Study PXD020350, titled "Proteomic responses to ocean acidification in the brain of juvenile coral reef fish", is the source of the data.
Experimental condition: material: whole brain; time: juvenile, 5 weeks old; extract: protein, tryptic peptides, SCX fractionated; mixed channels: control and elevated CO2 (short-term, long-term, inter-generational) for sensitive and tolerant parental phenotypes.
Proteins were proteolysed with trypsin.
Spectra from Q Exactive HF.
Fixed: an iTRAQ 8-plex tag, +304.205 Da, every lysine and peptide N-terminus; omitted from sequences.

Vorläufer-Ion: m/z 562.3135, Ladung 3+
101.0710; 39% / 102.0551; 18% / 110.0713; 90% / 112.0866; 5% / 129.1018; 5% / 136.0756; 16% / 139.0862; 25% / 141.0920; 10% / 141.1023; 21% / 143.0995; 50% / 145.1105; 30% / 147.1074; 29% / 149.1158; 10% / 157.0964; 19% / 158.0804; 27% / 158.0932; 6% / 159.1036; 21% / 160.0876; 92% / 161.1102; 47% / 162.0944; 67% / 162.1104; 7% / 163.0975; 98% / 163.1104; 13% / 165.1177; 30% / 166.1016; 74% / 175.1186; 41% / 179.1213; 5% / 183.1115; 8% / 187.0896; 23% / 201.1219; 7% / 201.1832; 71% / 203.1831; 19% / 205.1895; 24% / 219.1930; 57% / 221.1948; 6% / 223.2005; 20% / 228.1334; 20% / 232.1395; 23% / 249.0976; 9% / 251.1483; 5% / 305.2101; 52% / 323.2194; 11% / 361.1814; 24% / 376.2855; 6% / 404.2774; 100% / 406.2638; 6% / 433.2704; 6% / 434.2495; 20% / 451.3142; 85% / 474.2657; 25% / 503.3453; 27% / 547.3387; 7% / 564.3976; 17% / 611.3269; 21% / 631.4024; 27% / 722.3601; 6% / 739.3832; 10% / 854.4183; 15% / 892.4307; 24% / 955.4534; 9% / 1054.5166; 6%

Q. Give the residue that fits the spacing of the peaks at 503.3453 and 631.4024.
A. That is a gap of 128.0571, so it matches glutamine (Q) (residue mass 128.0586).

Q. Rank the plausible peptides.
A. {"VVQVTDQHIEGR": "99%"}

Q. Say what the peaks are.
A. 404.2774 is b1, 110.0713 is imm. H, 305.2101 is cleaved tag, 175.1186 is y1, 101.0710 is imm. Q, 631.4024 is b3, 503.3453 is b2, 474.2657 is y4, 361.1814 is y3, 232.1395 is y2, 611.3269 is y5, 102.0551 is imm. E, 854.4183 is y7, 739.3832 is y6, 955.4534 is y8, 1054.5166 is y9, 158.0932 is y1-NH3, 376.2855 is a1, 722.3601 is y6-NH3, 112.0866 is imm. R-NH3

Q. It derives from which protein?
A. Upstream stimulatory factor 2 (A0A3Q1FQY1), residues 66 to 77 (not unique: other genes encoding it, 1).

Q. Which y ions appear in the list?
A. y1, y2, y3, y4, y5, y6, y7, y8 and y9.

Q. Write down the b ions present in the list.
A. b1, b2 and b3.